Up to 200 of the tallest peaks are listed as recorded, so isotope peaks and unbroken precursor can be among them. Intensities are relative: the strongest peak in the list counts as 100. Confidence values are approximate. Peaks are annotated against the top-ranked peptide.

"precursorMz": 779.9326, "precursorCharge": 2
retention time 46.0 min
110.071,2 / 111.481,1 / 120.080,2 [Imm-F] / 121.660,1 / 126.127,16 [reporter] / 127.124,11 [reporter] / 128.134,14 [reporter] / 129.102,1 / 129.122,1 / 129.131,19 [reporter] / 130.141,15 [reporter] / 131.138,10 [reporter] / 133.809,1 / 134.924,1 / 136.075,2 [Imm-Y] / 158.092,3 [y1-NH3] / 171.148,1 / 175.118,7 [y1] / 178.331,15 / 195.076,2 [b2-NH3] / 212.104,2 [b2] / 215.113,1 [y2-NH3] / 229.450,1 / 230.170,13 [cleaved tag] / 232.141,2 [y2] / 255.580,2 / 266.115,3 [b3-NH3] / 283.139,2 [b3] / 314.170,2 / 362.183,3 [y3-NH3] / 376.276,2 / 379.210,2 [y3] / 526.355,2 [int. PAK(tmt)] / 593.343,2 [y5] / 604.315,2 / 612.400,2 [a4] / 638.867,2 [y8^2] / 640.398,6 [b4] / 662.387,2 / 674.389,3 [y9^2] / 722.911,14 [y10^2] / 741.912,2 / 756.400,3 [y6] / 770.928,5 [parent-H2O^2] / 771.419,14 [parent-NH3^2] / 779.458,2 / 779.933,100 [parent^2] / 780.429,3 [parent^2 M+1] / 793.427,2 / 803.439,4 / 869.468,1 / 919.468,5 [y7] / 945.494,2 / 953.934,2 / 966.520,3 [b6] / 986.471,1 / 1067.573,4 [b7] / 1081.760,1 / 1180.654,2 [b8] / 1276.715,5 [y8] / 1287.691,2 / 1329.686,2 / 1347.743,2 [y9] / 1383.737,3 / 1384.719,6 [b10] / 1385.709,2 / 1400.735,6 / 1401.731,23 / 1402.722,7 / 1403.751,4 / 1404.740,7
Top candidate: NPAK(tmt)YYTLFGR [0.99]
PTMs: a TMT 6/10/11-plex tag on K4 | Monoisotopic mass: 1557.8507 Da | Precursor mass error: -0.0 ppm | Matched intensity: 74% | Backbone bonds with an ion: 10 of 10 | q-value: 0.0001 | From protein: Bifunctional glutamate/proline--tRNA ligase (EPRS1, P07814) | Order not fixed by the main ion series: none

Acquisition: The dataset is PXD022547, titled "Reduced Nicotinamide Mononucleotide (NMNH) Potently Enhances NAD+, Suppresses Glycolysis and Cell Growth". Organism of origin: Homo sapiens. Recorded for this sample: material: cultured cells. The proteins had been digested by trypsin. Run on Orbitrap Fusion Lumos, fragmented with HCD.